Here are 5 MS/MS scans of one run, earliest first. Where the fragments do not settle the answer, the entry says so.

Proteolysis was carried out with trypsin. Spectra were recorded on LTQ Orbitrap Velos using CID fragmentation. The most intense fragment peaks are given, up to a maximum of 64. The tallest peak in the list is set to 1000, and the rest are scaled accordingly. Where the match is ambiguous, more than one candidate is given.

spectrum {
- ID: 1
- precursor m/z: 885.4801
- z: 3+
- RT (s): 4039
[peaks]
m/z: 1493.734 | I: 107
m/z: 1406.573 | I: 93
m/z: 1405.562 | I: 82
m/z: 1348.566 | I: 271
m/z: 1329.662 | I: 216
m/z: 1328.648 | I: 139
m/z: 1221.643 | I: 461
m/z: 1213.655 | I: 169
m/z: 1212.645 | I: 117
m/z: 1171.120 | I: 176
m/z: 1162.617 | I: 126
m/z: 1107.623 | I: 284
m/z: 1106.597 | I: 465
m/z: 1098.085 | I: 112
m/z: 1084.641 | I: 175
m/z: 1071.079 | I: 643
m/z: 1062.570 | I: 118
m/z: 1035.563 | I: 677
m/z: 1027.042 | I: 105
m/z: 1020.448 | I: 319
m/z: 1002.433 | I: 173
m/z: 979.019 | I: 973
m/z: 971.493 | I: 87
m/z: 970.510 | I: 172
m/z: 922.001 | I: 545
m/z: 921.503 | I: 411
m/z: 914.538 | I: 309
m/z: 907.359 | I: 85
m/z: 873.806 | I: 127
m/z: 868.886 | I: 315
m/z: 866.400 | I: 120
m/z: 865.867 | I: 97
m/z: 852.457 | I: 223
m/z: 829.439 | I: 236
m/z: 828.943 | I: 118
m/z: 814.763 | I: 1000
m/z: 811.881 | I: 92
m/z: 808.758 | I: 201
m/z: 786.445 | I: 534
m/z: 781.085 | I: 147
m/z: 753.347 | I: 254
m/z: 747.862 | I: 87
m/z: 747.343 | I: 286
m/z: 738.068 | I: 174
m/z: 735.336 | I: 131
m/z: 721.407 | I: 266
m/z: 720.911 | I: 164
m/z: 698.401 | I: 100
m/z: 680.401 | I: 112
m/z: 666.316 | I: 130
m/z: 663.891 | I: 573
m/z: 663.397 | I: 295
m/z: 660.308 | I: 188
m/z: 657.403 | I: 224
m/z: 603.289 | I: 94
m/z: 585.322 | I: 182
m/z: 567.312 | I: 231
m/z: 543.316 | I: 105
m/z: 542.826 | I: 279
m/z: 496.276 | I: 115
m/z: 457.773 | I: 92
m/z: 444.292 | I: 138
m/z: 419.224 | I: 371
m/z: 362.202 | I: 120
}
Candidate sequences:
#1 VLTEAAIN[Deamidated]GKTDDLQGLKENVIVGR [likely]
#2 VLTEAAINGKTDDLQ[Deamidated]GLKENVIVGR [long shot]
Peaks accounted for (top candidate):
- 444.292: y4+
- 457.773: y8++
- 496.276: b5-H2O+
- 542.826: y10++
- 567.312: b6-H2O+
- 585.322: b6+
- 657.403: y6+
- 663.397: y12++
- 680.401: b7-H2O+
- 698.401: b7+
- 720.911: y13++
- 721.407: y13++ isotope
- 781.085: y22+++
- 786.445: y7+
- 814.763: y23+++
- 828.943: y15++
- 852.457: y24+++
- 914.538: y8+
- 921.503: y17++
- 922.001: y17++ isotope
- 970.510: y18-NH3++
- 979.019: y18++
- 1027.042: y19-NH3++
- 1035.563: y19++
- 1062.570: y20-NH3++
- 1071.079: y20++
- 1084.641: y10+
- 1098.085: y21-NH3++
- 1106.597: y21++
- 1162.617: b22++
- 1171.120: y22++
- 1212.645: y23-H2O++
- 1221.643: y23++

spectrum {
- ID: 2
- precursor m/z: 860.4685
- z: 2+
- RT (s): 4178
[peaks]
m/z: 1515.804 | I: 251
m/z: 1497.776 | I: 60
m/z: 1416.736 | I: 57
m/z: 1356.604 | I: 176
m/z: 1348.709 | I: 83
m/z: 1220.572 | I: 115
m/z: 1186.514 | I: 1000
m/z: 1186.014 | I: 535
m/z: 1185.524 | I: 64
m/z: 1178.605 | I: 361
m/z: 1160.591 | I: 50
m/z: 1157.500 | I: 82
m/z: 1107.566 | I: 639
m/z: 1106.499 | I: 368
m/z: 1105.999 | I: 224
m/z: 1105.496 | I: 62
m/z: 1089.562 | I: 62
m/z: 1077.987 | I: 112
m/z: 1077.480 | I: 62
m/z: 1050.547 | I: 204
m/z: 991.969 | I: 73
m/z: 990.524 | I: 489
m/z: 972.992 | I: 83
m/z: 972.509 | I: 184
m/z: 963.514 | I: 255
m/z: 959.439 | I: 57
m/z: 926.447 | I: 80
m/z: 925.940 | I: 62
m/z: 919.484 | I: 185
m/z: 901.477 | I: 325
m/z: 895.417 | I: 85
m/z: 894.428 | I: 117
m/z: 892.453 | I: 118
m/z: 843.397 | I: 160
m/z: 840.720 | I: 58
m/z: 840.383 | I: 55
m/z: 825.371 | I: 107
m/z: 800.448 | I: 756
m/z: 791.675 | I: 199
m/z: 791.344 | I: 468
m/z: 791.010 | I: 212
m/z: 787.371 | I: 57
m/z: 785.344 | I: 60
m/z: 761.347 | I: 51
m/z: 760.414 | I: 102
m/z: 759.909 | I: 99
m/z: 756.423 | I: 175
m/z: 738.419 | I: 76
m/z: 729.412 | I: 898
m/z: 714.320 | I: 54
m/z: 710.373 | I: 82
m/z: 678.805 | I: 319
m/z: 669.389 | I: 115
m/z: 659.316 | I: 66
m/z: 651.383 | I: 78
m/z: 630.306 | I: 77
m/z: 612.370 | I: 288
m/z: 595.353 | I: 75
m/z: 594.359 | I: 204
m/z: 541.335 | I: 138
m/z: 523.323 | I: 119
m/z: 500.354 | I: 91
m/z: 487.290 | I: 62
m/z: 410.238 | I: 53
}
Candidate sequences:
#1 TVVAGIAGSYAPESLVGK at M+1 [near certain]
Calculated monoisotopic mass: 1717.9251 Da
Stretches of unproven order: T1-V2, G5-I6, P12-L15, G17-K18
Peaks accounted for:
- 410.238: b5-H2O+
- 523.323: b6-H2O+
- 541.335: b6+
- 594.359: b7-H2O+
- 612.370: b7+
- 651.383: b8-H2O+
- 669.389: b8+
- 710.373: y15++
- 729.412: y7+
- 738.419: b9-H2O+
- 756.423: b9+
- 759.909: y16++
- 760.414: y16++ isotope
- 800.448: y8+
- 901.477: b10-H2O+
- 919.484: b10+
- 963.514: y9+
- 972.509: b11-H2O+
- 990.524: b11+
- 1050.547: y10+
- 1089.562: y11-H2O+
- 1107.566: y11+
- 1160.591: y12-H2O+
- 1178.605: y12+
- 1348.709: y14+
- 1416.736: b15+
- 1515.804: b16+

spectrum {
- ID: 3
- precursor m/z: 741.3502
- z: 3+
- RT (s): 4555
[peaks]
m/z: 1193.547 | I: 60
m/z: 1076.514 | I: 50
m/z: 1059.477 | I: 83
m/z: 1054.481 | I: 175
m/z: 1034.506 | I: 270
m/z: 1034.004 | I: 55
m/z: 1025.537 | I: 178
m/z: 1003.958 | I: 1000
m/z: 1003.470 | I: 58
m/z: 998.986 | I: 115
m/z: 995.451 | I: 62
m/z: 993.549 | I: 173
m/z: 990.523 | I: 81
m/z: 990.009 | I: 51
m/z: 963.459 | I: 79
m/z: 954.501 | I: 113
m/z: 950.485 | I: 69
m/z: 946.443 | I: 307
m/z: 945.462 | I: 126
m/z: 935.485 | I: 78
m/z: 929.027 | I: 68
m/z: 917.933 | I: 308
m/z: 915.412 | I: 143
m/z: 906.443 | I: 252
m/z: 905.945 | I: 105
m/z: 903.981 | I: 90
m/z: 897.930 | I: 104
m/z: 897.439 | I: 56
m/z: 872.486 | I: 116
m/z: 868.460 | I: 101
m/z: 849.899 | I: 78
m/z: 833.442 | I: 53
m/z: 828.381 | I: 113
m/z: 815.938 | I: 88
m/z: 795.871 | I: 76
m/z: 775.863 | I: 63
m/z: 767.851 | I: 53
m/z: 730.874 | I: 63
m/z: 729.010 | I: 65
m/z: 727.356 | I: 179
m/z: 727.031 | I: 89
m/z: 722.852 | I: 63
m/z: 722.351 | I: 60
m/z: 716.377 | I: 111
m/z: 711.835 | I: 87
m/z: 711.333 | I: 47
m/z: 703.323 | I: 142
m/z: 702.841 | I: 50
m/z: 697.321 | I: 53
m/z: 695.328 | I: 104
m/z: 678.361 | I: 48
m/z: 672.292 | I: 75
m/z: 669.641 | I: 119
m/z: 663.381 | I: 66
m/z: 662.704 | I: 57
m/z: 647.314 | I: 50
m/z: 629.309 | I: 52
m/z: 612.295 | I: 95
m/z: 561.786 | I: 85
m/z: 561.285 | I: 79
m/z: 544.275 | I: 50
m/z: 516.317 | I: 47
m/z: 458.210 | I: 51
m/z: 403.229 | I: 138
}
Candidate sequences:
#1 ITDGPFQ[Deamidated]GFTGAISGVDSEHGK at M+1 [likely]
Peaks accounted for:
- 458.210: y9++
- 629.309: y13++
- 669.641: y20+++
- 672.292: y6+
- 702.841: y14++
- 703.323: y21+++
- 722.351: y15-H2O++
- 722.852: y15-H2O++ isotope
- 795.871: y16++
- 828.381: y8+
- 915.412: y9+
- 917.933: y18++
- 946.443: y19++
- 995.451: y20-NH3++
- 1003.958: y20++
- 1054.481: y21++
- 1193.547: b12+

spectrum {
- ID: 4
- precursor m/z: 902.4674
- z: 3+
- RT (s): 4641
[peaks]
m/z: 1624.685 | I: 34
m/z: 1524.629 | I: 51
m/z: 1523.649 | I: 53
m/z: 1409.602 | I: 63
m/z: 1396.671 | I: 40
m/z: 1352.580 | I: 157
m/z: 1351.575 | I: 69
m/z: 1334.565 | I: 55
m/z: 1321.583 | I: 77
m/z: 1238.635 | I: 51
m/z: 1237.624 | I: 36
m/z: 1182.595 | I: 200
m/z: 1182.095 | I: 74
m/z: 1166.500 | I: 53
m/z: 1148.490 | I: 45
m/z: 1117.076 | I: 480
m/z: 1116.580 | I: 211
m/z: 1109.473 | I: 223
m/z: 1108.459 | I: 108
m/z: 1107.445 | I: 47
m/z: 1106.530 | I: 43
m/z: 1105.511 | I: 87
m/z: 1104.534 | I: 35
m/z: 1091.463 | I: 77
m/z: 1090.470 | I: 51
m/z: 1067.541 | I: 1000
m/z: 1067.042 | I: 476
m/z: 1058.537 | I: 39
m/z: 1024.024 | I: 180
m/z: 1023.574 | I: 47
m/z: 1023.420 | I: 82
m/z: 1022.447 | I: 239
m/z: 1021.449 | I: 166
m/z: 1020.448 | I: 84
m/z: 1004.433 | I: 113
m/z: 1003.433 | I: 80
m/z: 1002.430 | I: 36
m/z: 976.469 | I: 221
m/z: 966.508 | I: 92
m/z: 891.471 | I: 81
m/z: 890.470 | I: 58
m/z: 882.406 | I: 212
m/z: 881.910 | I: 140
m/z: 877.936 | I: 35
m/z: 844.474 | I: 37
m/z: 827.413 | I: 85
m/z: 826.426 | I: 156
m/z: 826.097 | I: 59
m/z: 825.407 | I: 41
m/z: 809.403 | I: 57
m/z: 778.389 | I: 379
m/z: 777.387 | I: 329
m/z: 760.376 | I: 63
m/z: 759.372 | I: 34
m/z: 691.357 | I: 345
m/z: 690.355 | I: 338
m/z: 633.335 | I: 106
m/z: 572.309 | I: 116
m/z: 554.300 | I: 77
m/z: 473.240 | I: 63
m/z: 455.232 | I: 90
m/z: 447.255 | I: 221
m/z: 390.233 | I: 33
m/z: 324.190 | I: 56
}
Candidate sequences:
#1 EVLMVSDENGVVYATADKPLAVEVR at M+1 [toss-up]
#2 EVLMVSDEN[Deamidated]GVVYATADKPLAVEVR [long shot]
Peaks accounted for (top candidate):
- 324.190: b3-H2O+
- 455.232: b4-H2O+
- 473.240: b4+
- 554.300: b5-H2O+
- 572.309: b5+
- 826.097: y23+++
- 826.426: y23+++ isotope
- 844.474: y16++
- 1058.537: y20-NH3++
- 1067.042: y20++
- 1067.541: y20++ isotope
- 1116.580: y21++
- 1117.076: y21++ isotope
- 1182.095: y22++
- 1182.595: y22++ isotope
- 1238.635: y23++

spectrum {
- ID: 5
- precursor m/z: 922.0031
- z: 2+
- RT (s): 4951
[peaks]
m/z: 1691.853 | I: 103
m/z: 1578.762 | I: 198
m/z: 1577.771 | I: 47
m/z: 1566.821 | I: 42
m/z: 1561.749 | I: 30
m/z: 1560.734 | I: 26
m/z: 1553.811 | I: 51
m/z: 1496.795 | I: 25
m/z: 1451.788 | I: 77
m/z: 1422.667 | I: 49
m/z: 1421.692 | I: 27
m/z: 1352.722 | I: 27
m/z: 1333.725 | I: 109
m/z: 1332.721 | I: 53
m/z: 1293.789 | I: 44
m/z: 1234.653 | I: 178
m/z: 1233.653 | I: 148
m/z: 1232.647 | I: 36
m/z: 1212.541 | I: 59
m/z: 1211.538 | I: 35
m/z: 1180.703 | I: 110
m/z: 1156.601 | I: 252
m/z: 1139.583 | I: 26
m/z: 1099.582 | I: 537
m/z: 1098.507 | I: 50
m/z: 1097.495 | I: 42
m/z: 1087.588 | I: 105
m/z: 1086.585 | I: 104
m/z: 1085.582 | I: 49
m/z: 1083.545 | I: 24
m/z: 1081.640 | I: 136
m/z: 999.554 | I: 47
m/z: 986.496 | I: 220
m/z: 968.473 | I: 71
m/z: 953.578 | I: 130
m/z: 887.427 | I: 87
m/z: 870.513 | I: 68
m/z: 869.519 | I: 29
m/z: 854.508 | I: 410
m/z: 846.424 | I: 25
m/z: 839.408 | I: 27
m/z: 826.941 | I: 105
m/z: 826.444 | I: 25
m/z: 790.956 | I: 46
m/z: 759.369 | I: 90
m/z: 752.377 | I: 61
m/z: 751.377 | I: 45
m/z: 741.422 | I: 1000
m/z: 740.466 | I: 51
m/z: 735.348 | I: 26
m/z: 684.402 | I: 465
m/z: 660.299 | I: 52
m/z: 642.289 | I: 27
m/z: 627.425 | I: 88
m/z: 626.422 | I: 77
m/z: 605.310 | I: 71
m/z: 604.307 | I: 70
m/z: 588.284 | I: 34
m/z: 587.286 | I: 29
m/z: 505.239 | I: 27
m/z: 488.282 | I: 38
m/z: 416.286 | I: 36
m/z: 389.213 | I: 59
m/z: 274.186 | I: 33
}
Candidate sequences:
#1 MQTGEIVQVIGPVVDVR at M+3 [near certain]
Calculated monoisotopic mass: 1838.9924 Da
Stretches of unproven order: M1-Q2, T3-E5, P12-V13, V16-R17
Peaks accounted for:
- 274.186: y2+
- 389.213: y3+
- 488.282: y4+
- 642.289: b6-H2O+
- 660.299: b6+
- 684.402: y6+
- 741.422: y7+
- 759.369: b7+
- 790.956: y15++
- 854.508: y8+
- 887.427: b8+
- 953.578: y9+
- 986.496: b9+
- 1081.640: y10+
- 1099.582: b10+
- 1139.583: b11-NH3+
- 1156.601: b11+
- 1180.703: y11+
- 1293.789: y12+
- 1352.722: b13+
- 1451.788: b14+
- 1566.821: b15+